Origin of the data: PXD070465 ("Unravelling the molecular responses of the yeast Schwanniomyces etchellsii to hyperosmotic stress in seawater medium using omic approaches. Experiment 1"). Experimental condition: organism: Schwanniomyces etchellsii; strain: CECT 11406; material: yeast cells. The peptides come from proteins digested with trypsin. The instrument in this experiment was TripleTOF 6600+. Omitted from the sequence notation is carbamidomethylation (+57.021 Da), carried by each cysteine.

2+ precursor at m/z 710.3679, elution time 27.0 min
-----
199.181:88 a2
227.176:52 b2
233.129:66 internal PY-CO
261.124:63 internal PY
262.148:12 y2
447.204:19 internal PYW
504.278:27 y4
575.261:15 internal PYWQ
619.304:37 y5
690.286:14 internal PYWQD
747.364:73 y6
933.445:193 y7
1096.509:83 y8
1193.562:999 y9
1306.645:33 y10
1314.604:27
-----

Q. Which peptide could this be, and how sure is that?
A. LLPYWQDELSR, probability 0.99

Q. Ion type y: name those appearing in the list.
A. y2, y4, y5, y6, y7, y8, y9 and y10.

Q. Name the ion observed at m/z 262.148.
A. m/z 262.148: y2, the last 2 residues (SR), charge 1+.

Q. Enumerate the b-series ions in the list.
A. b2.

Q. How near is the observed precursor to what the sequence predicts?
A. Referenced to the computed m/z of 710.3670, the error is +1.3 ppm.